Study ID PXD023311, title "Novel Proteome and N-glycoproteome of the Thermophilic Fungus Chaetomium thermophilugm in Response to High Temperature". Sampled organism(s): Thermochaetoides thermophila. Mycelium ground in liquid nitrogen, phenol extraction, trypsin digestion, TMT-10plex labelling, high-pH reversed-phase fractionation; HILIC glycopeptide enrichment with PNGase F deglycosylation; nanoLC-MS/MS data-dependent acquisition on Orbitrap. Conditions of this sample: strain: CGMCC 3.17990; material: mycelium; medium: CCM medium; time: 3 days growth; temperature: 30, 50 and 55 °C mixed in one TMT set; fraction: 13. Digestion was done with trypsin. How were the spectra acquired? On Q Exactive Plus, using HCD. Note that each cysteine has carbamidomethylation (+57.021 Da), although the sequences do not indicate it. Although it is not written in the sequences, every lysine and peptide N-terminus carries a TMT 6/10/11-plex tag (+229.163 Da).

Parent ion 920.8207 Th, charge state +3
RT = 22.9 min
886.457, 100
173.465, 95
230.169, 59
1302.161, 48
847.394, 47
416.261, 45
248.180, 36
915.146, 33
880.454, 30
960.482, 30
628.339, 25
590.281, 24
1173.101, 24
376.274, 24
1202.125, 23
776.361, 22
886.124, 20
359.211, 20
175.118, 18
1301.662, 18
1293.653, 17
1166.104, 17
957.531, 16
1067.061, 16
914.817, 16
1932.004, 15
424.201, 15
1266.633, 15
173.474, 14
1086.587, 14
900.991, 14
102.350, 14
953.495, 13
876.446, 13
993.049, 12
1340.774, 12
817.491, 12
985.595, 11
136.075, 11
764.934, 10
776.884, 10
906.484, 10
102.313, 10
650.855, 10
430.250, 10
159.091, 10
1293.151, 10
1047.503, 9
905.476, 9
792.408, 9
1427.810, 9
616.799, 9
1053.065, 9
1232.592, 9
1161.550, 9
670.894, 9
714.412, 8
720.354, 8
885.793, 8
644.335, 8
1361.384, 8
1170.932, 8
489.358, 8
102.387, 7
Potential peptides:
  EACWAISNATSGGLQKPDQIR | 0.99
PTMs: only the fixed ones
Molecular formula: C113[13C]8H196N32[15N]2O37S
Error: -1.0 ppm
Intensity explained: 44%
Bonds covered: 15 of 20
Measured neutral mass: 2759.440 Da
Residues whose order the peaks leave open: G12-Q15, P17-D18, Q19-I20
Matched peaks: 159.091 -> immonium W, 175.118 -> y1, 230.169 -> intact tag, 359.211 -> b1, 416.261 -> y3, 430.250 -> b2, 590.281 -> b3, 628.339 -> y5, 670.894 -> y10 2+, 714.412 -> y11 2+, 764.934 -> y12 2+, 776.361 -> b4, 847.394 -> b5, 900.991 -> y15 2+, 914.817 -> p-H2O 3+, 915.146 -> p-NH3 3+, 957.531 -> y16 2+, 960.482 -> b6, 985.595 -> y6, 993.049 -> y17 2+, 1047.503 -> b7, 1067.061 -> b16 2+, 1161.550 -> b8, 1166.104 -> y19 2+, 1173.101 -> b18 2+, 1232.592 -> b9, 1340.774 -> y10, 1427.810 -> y11